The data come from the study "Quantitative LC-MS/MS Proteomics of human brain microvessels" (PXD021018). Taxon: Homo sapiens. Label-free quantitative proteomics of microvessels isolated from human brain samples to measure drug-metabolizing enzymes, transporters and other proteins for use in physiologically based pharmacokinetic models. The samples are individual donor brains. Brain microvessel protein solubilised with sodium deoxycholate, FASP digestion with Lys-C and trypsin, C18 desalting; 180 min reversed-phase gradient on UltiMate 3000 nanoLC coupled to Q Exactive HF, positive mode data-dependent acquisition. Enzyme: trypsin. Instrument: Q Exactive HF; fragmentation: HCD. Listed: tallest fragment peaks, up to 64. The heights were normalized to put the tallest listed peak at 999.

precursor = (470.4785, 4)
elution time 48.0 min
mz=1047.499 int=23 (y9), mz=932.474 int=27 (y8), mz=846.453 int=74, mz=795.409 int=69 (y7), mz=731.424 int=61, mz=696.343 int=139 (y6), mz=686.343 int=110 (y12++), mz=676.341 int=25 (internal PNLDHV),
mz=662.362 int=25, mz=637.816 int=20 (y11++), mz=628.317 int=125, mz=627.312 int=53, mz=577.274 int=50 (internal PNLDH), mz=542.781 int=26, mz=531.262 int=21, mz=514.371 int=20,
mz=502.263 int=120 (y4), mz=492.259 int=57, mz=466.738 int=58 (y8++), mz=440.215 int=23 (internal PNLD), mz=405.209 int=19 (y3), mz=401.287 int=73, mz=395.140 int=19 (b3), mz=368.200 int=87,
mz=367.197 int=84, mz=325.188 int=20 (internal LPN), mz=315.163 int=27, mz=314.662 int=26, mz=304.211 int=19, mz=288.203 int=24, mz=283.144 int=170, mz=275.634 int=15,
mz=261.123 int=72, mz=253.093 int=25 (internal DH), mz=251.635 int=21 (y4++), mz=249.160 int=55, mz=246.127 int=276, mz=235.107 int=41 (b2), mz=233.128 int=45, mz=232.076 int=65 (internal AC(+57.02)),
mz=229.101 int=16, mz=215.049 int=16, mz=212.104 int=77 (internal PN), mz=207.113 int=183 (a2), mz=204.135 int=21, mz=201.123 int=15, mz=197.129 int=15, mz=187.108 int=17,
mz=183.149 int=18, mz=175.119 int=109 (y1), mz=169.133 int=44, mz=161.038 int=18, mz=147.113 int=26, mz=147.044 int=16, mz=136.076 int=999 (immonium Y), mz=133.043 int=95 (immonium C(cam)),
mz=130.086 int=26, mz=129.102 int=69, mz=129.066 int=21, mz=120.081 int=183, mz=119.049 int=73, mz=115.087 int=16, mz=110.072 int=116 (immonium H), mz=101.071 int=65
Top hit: YAC(+57.02)LPNLDHVGHPTER
Confidence: firm, 99%
Mods: carbamidomethylation on C3; Chemical formula: C81H123N25O25S; Calculated monoisotopic mass: 1877.8843 Da; Explained intensity: 54%; Bond coverage: 11 of 15; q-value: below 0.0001; From protein: NADH-cytochrome b5 reductase 3 (CYB5R3, P00387)